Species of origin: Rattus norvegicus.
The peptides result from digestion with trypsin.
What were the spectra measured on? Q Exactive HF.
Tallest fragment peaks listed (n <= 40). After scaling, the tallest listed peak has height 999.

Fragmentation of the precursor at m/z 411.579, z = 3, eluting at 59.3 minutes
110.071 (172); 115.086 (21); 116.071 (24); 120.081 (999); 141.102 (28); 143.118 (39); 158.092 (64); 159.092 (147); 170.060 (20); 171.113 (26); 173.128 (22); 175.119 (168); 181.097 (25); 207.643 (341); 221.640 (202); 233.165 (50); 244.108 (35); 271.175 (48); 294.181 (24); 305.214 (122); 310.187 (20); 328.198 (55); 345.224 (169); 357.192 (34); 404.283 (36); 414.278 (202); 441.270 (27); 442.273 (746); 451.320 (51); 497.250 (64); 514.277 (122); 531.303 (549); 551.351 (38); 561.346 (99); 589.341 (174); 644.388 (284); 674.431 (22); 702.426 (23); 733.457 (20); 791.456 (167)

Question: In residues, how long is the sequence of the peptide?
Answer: Residue count: 7.

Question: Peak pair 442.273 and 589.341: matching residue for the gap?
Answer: It works out to 147.068, which fits phenylalanine (F) (residue mass 147.068).

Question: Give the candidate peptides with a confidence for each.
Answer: [TMTpro]-HFLWGLR (0.99)

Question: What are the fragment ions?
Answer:
immonium F 120.081
b1 442.273
y4 531.303
y5 644.388
a1 414.278
b1^2+ 221.640
b2 589.341
immonium H 110.071
y3 345.224
y1 175.119
y6 791.456
immonium W 159.092
intact tag 305.214
y4-NH3 514.277
a2 561.346
y1-NH3 158.092
y3-NH3 328.198
y2-NH3 271.175
int(GL-CO) 143.118
int(WG) 244.108
int(LWG) 357.192
int(GL) 171.113
b3 702.426
a3 674.431

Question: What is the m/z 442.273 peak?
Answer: mz=442.273; ion=b1; description=the first residue (H), charge 1+

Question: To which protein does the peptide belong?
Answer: Rap associating with DIL domain (Radil, A0A8I5ZWZ1), residues 842 to 848; the same sequence is also encoded elsewhere (other genes: 1).

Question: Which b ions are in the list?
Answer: b1, b2 and b3.